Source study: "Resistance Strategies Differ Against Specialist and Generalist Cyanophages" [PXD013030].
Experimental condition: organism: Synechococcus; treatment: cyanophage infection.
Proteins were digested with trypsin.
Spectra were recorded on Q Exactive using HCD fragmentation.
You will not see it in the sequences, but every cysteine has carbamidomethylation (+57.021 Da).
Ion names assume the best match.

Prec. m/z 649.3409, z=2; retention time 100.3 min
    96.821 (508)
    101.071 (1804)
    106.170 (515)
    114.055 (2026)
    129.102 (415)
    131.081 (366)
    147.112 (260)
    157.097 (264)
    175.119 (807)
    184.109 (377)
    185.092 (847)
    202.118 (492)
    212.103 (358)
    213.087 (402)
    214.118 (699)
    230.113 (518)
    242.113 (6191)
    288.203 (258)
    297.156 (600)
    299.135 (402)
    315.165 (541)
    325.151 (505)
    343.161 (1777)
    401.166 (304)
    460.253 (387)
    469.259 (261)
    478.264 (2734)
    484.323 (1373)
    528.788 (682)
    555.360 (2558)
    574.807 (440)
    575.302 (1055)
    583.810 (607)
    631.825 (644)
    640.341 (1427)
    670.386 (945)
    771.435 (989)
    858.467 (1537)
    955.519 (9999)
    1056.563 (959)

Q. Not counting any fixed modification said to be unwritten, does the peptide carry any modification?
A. Yes. To report: acetylation on the N-terminus.

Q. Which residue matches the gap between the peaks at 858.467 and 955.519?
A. gap=97.052; residue=proline (P); residue mass=97.053

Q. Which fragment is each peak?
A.
* 175.119 = y1
* 288.203 = y2
* 484.323 = y4
* 555.360 = y5
* 670.386 = y6
* 771.435 = y7
* 858.467 = y8
* 955.519 = y9
* 478.264 = y9(2+)
* 1056.563 = y10
* 528.788 = y10(2+)
* 114.055 = b1
* 242.113 = b2
* 343.161 = b3
* 469.259 = y9-H2O(2+)
* 583.810 = y11-H2O(2+)
* 325.151 = b3-H2O
* 214.118 = a2
* 315.165 = a3
* 640.341 = prec-H2O(2+)
* 157.097 = int PS-CO
* 185.092 = int PS
* 202.118 = int QT-CO
* 212.103 = int QT-H2O
* 230.113 = int QT
* 401.166 = int PSTD
* 101.071 = imm(Q)

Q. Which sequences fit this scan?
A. {"[+42.0106]-AQTPSTDAPVIR": 0.99}

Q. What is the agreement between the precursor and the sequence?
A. The calculated m/z is 649.3410, so the error is -0.1 ppm.